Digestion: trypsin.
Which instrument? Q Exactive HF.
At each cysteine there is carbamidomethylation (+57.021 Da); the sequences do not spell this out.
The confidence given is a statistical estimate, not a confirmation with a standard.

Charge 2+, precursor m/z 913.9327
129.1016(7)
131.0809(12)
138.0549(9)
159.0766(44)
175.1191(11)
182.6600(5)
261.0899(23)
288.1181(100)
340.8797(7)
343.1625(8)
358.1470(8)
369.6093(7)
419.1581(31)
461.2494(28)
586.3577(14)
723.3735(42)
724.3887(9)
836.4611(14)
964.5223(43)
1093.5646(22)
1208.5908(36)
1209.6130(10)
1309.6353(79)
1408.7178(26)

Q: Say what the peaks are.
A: 175.1191 [y1 +R] | 461.2494 [y4 +TAN] | 723.3735 [y6 +YV] | 836.4611 [y7 +I] | 964.5223 [y9 +GA] | 1093.5646 [y10 +E] | 1208.5908 [y11 +D] | 1309.6353 [y12 +T] | 1408.7178 [y13 +V] | 159.0766 [b2 +SA] | 288.1181 [b3 +E] | 419.1581 [b4 +M] | 131.0809 [a2] | 261.0899 [internal-EM]

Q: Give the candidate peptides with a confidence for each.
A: SAEMVTDEGAIYVTANR
Reliability: 99%

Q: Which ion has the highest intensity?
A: Peak m/z 288.1181 -> b3: the first 3 residues (SAE), charge 1+.

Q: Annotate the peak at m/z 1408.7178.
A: The signal at m/z 1408.7178 is annotated y13: the last 13 residues (VTDEGAIYVTANR), charge 1+.

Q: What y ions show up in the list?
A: y1, y4, y6, y7, y9, y10, y11, y12 and y13.

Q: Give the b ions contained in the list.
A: b2, b3 and b4.